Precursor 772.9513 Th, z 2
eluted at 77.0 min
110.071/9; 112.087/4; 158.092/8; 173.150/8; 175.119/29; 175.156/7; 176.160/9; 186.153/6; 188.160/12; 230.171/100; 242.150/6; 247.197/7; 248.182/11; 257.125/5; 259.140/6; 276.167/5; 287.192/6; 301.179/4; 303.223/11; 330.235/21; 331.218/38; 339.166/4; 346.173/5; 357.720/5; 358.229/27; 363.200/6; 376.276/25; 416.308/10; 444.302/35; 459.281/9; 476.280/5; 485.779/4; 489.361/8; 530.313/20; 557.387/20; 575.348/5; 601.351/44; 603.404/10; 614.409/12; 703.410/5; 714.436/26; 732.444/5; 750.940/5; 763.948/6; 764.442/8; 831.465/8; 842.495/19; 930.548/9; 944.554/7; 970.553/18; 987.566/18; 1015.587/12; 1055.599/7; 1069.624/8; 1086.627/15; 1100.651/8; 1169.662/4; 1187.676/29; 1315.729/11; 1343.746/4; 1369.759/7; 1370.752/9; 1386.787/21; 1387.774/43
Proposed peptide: [+229.1629]-QTAALQQVLSTR
Assignment confidence: 0.99
Modified residues: a TMT 6/10/11-plex tag on the N-terminus
Formula: C63[13C]4H118N19[15N]O21
Calculated mass: 1543.8885 Da
Mass error: -0.3 ppm
Residues the ladder does not order: none
Annotated peaks: y1 at 175.119; y2 at 276.167; y3 at 363.200; y4 at 476.280; y5 at 575.348; y6 at 703.410; y7 at 831.465; y8 at 944.554; y9 at 1015.587; y10 at 1086.627; y11 at 1187.676; b1 at 358.229; b2 at 459.281; b3 at 530.313; b4 at 601.351; b5 at 714.436; b6 at 842.495; b7 at 970.553; b8 at 1069.624; y1-NH3 at 158.092; y2-NH3 at 259.140; y3-NH3 at 346.173; y11-H2O at 1169.662; a1 at 330.235; parent-H2O++ at 763.948; parent-NH3++ at 764.442; LQ internal at 242.150; QQ internal at 257.125; imm. R-NH3 at 112.087; intact tag at 230.171

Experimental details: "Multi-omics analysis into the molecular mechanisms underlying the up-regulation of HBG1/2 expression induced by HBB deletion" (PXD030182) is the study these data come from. The sample derives from Homo sapiens. The proteins had been digested by trypsin. Instrument: LTQ Orbitrap, HCD.